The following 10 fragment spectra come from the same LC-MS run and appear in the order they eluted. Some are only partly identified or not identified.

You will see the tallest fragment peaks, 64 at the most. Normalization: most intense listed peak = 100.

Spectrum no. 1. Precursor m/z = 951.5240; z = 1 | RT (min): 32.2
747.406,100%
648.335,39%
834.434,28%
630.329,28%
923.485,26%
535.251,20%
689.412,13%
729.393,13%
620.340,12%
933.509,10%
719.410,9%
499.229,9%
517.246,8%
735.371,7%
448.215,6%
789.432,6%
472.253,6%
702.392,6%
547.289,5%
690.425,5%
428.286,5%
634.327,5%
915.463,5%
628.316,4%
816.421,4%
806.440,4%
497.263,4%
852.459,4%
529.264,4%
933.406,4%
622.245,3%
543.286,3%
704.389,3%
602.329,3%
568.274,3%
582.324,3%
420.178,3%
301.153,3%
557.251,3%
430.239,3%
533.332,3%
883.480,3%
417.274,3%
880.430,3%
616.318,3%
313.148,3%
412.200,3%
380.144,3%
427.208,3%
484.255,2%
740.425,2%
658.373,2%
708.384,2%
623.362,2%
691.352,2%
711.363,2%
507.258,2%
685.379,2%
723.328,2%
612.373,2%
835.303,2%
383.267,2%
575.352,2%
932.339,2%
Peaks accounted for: y4 (417.274); y7 (689.412); b4 (448.215); b5 (535.251); b6 (648.335); b7 (747.406); b8 (834.434); b5-H2O (517.246); b6-H2O (630.329); b7-H2O (729.393); b8-H2O (816.421); a5 (507.258); a6 (620.340); a7 (719.410); a8 (806.440); precursor-H2O (933.509); internal-DGK (301.153); internal-KSLV (428.286); y7 isotope (690.425)
Peptide matches:
#1 FDGKSLVSV 95%
Elemental formula: C43H70N10O14; Calculated monoisotopic mass: 950.5073 Da; Backbone bonds with an ion: 6 of 8; Measured neutral mass: 950.517 Da

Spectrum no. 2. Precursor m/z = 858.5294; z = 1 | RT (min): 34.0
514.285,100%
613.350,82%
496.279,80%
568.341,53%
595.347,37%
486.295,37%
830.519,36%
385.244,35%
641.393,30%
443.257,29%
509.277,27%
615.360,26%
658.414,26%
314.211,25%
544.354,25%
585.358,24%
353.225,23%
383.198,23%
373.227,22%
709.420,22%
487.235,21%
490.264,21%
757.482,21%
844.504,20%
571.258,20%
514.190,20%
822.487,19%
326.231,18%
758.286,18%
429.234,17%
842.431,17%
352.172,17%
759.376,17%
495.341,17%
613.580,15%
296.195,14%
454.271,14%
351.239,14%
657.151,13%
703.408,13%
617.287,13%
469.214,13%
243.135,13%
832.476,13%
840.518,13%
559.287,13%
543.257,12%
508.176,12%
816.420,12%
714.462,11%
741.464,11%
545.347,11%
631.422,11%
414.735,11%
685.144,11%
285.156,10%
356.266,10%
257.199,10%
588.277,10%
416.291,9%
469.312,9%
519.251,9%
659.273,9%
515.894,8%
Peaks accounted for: y4 (416.291); y5 (545.347); y6 (658.414); y7 (757.482); b3 (314.211); b4 (443.257); b5 (514.285); b6 (613.350); b7 (741.464); y6-NH3 (641.393); b5-H2O (496.279); b6-H2O (595.347); a5 (486.295); a6 (585.358); precursor-H2O (840.518)
Peptide matches:
#1 TVIEAVKV 95%
Elemental formula: C39H71N9O12; Calculated monoisotopic mass: 857.5222 Da; Backbone bonds with an ion: 7 of 7; Measured neutral mass: 857.522 Da

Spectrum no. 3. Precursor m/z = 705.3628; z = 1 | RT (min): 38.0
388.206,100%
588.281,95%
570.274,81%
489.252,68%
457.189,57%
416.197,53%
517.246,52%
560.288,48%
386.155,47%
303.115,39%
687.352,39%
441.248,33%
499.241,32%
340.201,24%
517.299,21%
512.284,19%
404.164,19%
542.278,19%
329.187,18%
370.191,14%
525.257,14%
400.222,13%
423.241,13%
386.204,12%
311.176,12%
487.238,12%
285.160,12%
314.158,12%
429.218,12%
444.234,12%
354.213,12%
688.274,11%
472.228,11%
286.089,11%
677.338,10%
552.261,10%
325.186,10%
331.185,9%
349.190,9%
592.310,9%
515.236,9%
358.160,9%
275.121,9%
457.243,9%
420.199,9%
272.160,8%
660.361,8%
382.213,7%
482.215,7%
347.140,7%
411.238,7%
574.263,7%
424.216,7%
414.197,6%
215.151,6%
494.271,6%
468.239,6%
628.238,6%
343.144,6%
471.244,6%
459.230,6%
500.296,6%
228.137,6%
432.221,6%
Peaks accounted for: y6 (517.299); b4 (303.115); b5 (416.197); b6 (517.246); b7 (588.281); y3-H2O (272.160); b6-H2O (499.241); b7-H2O (570.274); a4 (275.121); a5 (388.206); a6 (489.252); a7 (560.288); precursor-H2O (687.352); internal-GGI (228.137); internal-GGIT (329.187)
Peptide matches:
#1 GMGGITAV 95%
Elemental formula: C29H52N8O10S; Calculated monoisotopic mass: 704.3527 Da; Backbone bonds with an ion: 5 of 7; Measured neutral mass: 704.356 Da

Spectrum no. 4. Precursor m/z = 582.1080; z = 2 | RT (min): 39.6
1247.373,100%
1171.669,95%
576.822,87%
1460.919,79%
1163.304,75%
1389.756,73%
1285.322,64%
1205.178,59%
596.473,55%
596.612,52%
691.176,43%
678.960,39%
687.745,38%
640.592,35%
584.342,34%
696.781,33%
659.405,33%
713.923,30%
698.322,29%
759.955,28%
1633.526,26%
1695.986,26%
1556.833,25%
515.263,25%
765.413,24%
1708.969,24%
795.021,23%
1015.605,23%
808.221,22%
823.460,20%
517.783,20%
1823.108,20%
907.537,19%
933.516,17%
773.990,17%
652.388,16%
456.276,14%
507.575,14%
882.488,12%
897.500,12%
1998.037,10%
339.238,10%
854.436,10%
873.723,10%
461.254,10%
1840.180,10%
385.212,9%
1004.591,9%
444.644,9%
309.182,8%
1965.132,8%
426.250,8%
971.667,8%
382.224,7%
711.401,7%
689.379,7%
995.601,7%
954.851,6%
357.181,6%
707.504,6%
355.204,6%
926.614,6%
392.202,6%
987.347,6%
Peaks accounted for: no assignments
Peptide matches: no confident match
Measured neutral mass: 1162.201 Da

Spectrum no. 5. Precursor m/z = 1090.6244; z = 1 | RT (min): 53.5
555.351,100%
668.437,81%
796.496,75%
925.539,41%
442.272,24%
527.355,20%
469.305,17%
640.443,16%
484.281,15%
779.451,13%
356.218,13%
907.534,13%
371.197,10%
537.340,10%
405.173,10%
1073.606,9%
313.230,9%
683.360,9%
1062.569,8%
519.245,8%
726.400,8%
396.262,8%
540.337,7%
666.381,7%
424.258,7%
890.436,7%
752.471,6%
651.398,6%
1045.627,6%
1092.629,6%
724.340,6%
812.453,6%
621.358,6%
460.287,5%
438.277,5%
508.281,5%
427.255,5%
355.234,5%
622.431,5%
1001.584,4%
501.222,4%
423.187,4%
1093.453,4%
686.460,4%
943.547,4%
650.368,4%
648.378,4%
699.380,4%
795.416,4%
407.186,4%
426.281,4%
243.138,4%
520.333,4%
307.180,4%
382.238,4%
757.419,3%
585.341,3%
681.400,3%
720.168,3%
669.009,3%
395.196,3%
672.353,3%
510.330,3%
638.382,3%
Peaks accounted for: y3 (423.187); b3 (313.230); b4 (442.272); b5 (555.351); b6 (668.437); b7 (796.496); b8 (925.539); y3-H2O (405.173); y4-NH3 (519.245); b4-H2O (424.258); b5-H2O (537.340); b8-H2O (907.534); a5 (527.355); a6 (640.443); precursor-NH3 (1073.606); internal-IE (243.138); internal-LLQ (355.234); internal-IEL (356.218); internal-LQE (371.197); internal-AIEL (427.255); internal-IELL (469.305); internal-ELLQ (484.281)
Peptide matches:
#1 KAIELLQEF 95%
Elemental formula: C51H83N11O15; Calculated monoisotopic mass: 1089.6070 Da; Backbone bonds with an ion: 6 of 8; Measured neutral mass: 1089.617 Da

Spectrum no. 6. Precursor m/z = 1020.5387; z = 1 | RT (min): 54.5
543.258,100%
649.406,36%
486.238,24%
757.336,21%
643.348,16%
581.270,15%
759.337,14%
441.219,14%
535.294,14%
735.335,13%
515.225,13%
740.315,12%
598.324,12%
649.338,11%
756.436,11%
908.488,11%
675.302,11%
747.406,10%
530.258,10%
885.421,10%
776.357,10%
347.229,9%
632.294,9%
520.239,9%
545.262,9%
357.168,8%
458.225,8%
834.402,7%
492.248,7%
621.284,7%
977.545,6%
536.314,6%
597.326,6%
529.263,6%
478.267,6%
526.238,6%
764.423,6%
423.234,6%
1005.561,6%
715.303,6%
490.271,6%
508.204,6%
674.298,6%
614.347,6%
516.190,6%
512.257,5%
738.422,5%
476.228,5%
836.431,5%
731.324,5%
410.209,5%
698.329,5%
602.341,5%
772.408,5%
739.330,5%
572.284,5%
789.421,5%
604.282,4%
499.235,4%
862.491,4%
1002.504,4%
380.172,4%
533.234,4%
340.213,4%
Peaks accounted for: y3 (347.229); y4 (478.267); y5 (535.294); y6 (649.338); b4 (486.238); b5 (543.258); b6 (674.298); b5-NH3 (526.238); b7-H2O (757.336); precursor-H2O (1002.504)
Peptide matches:
#1 [-17.0265]-QLFNGMTVK 90%
Elemental formula: C46H73N11O13S; Calculated monoisotopic mass: 1019.5110 Da; Backbone bonds with an ion: 4 of 8; Measured neutral mass: 1019.531 Da

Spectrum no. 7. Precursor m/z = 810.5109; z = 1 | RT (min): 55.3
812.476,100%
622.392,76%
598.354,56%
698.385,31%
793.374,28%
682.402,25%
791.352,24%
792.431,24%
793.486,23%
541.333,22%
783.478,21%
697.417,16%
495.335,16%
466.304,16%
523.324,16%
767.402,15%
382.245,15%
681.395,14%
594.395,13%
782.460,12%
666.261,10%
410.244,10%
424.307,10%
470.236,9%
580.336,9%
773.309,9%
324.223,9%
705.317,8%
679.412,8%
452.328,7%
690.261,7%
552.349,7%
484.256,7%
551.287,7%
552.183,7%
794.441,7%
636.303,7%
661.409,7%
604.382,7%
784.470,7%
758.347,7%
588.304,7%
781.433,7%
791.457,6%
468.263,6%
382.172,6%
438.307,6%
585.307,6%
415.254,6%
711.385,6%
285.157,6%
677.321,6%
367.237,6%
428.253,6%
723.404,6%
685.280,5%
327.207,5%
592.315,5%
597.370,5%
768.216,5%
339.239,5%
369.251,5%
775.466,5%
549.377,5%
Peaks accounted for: y6 (541.333); y7 (598.354); y8 (697.417); b4 (367.237); b5 (466.304); b6 (523.324); b7 (622.392); b8 (679.412); y4-H2O (327.207); b7-H2O (604.382); b8-H2O (661.409); a4 (339.239); a5 (438.307); a6 (495.335); a7 (594.395); precursor-NH3 (793.486); internal-PVGVG (410.244)
Peptide matches:
#1 LVGPVGVGL 99%
Elemental formula: C38H67N9O10; Calculated monoisotopic mass: 809.5011 Da; Backbone bonds with an ion: 8 of 8; Measured neutral mass: 809.504 Da

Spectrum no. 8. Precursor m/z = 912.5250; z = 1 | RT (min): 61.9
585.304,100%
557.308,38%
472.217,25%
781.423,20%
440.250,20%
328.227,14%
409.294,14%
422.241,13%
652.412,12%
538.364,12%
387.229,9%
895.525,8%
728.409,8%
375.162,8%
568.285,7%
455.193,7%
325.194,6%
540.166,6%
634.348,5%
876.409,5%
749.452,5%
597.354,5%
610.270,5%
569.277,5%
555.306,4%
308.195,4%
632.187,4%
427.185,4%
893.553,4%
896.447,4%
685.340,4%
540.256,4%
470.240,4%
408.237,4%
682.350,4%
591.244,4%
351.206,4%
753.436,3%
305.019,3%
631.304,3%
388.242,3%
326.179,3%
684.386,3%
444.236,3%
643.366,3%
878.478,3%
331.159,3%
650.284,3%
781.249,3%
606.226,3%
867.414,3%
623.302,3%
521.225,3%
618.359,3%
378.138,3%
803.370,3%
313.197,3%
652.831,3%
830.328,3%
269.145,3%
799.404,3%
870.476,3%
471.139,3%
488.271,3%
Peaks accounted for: y3 (328.227); y5 (538.364); y6 (652.412); y7 (749.452); b3 (375.162); b4 (472.217); b5 (585.304); b6 (682.350); b7 (781.423); b4-NH3 (455.193); b5-NH3 (568.285); a5 (557.308); a7 (753.436); precursor-NH3 (895.525); internal-PLP (308.195); internal-PNPL (422.241); internal-PNPLPV (618.359)
Peptide matches:
#1 YPNPLPVL 95%
Elemental formula: C45H69N9O11; Calculated monoisotopic mass: 911.5117 Da; Backbone bonds with an ion: 7 of 7; Measured neutral mass: 911.518 Da

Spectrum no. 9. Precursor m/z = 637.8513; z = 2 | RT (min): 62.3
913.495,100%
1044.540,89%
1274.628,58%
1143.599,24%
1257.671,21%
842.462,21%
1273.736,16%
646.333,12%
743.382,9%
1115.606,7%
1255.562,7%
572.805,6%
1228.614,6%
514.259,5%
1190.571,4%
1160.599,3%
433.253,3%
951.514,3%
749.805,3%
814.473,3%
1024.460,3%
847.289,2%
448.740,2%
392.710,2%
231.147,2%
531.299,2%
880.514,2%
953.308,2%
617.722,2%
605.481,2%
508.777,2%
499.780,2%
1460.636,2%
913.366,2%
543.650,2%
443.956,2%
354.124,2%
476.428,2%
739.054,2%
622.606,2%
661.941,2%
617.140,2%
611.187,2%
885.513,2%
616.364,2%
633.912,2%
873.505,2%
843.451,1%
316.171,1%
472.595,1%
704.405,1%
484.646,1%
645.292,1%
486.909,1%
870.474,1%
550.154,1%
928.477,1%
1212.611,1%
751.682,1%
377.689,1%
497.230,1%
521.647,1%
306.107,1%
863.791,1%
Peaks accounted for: y4 (433.253); b4 (531.299); b5 (646.333); b6 (743.382); b7 (842.462); b8 (913.495); b9 (1044.540); b10 (1143.599); b8-NH3++ (448.740); b9-NH3++ (514.259); a10 (1115.606); b7 isotope (843.451)
Peptide matches:
#1 RLFNDPVAMVL 95%
Elemental formula: C58H95N15O15S; Calculated monoisotopic mass: 1273.6853 Da; Backbone bonds with an ion: 7 of 10; Measured neutral mass: 1273.688 Da

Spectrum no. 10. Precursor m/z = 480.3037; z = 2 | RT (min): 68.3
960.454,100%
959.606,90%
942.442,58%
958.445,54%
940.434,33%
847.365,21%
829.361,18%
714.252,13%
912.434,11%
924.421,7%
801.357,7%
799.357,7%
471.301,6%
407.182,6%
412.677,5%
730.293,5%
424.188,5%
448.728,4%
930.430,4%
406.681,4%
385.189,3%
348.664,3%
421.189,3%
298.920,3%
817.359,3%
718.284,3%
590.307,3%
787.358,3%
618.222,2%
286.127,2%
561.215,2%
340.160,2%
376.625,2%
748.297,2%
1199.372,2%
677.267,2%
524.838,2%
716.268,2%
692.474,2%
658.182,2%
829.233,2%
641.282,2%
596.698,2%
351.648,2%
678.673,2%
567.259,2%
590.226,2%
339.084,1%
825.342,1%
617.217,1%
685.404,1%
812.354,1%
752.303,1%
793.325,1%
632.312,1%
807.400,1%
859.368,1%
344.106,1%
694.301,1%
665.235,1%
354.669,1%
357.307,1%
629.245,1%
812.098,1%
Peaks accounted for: no assignments
Peptide matches: unknown
Measured neutral mass: 958.593 Da

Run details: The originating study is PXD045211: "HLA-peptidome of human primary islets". Sample: Homo sapiens. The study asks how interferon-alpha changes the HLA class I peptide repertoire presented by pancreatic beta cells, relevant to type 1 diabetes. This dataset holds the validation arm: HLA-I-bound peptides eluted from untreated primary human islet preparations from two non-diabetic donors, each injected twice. Islets lysed by bead beating in IGEPAL buffer; HLA-I complexes immunoprecipitated with W6/32 beads, peptides acid-eluted, 5 kDa filtered, C18 cleaned; nanoElute Aurora C18 60 min gradient on timsTOF SCP, DDA-PASEF. Sample details: material: pancreatic islets; clinical group: non-diabetic donor; treatment: none (untreated); extract: HLA class I-bound peptides (W6/32 immunoprecipitation). The samples were not digested with a protease. Acquisition instrument: timsTOF SCP.